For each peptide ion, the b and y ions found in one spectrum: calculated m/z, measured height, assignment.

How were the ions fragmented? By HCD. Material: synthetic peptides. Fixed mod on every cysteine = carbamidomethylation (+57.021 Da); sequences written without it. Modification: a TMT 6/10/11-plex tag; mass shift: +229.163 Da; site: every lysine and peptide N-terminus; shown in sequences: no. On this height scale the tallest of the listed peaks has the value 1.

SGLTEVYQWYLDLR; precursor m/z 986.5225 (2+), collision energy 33
m/z 175.119, height 0.16, label y1
m/z 288.203, height 1.00, label y2
m/z 317.202, height 0.10, label b1
m/z 374.224, height 0.09, label b2
m/z 403.230, height 0.03, label y3
m/z 487.308, height 0.12, label b3
m/z 516.314, height 0.02, label y4
m/z 588.355, height 0.10, label b4
m/z 679.377, height 0.03, label y5
m/z 717.398, height 0.26, label b5
m/z 816.466, height 0.29, label b6
m/z 865.457, height 0.06, label y6
m/z 979.530, height 0.15, label b7
m/z 993.515, height 0.05, label y7
m/z 1107.588, height 0.25, label b8
m/z 1156.579, height 0.15, label y8
m/z 1255.647, height 0.07, label y9
m/z 1293.668, height 0.06, label b9
m/z 1384.690, height 0.03, label y10
m/z 1456.731, height 0.05, label b10
m/z 1485.737, height 0.07, label y11
m/z 1655.843, height 0.06, label y13
m/z 1684.842, height 0.16, label b12

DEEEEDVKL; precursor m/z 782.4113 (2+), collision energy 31
m/z 345.197, height 0.27, label b1
m/z 474.240, height 0.24, label b2
m/z 489.360, height 0.28, label y2
m/z 588.428, height 1.00, label y3
m/z 603.282, height 0.19, label b3
m/z 703.455, height 0.12, label y4
m/z 716.864, height 0.79, label b8^2+
m/z 732.325, height 0.18, label b4
m/z 832.498, height 0.13, label y5
m/z 861.368, height 0.18, label b5
m/z 961.540, height 0.10, label y6
m/z 976.394, height 0.87, label b6
m/z 1075.463, height 0.24, label b7
m/z 1090.583, height 0.17, label y7
m/z 1219.625, height 0.11, label y8

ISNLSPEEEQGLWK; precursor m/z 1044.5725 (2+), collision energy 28
m/z 343.254, height 0.43, label b1
m/z 376.276, height 0.44, label y1
m/z 430.286, height 0.13, label b2
m/z 544.329, height 0.30, label b3
m/z 562.355, height 0.52, label y2
m/z 657.413, height 0.58, label b4
m/z 672.854, height 0.07, label y9^2+
m/z 732.461, height 0.20, label y4
m/z 744.445, height 1.00, label b5
m/z 860.519, height 0.18, label y5
m/z 970.541, height 0.14, label b7
m/z 989.562, height 0.17, label y6
m/z 1099.583, height 0.22, label b8
m/z 1118.604, height 0.13, label y7
m/z 1228.626, height 0.16, label b9
m/z 1344.700, height 0.81, label y9
m/z 1356.684, height 0.11, label b10
m/z 1413.706, height 0.06, label b11
m/z 1431.732, height 0.40, label y10
m/z 1526.790, height 0.17, label b12
m/z 1745.891, height 0.11, label y13